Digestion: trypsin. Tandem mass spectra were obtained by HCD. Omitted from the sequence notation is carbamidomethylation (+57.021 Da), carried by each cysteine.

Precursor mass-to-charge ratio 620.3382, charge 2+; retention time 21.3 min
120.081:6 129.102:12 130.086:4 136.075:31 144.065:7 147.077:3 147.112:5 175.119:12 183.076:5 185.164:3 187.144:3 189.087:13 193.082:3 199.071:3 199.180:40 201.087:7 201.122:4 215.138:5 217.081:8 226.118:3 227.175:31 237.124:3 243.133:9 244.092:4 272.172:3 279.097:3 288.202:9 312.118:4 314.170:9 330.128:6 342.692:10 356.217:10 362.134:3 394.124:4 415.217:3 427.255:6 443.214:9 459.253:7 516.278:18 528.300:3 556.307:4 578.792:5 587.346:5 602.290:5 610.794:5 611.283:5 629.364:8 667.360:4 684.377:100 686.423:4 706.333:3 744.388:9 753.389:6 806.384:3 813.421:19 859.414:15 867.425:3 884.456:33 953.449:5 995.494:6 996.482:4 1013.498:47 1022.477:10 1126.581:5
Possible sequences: {"ILEAEPANGAVR": 0.99}
Mods: none
Monoisotopic mass: 1238.6619 Da
Cleavages seen: 6 of 11
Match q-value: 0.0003
Precursor neutral mass: 1238.662 Da
Stretches of unproven order: P6-V11
Peak annotations:
* 175.119 = y1
* 684.377 = y7
* 342.692 = y7^2+
* 813.421 = y8
* 884.456 = y9
* 1013.498 = y10
* 1126.581 = y11
* 227.175 = b2
* 356.217 = b3
* 427.255 = b4
* 867.425 = y9-17
* 995.494 = y10-18
* 199.180 = a2
* 183.076 = int(EA-18)
* 201.087 = int(EA)
* 215.138 = int(LE-28)
* 243.133 = int(LE)
* 312.118 = int(EAE-18)
* 314.170 = int(LEA)
* 330.128 = int(EAE)
* 443.214 = int(LEAE)
Probable second peptide in the scan: DTYDDLGPSQK (2+), giving y1 147.112, b2 217.081, y4 459.253, y5 516.278, y6 629.364, y7 744.388, y8 859.414, y9 1022.477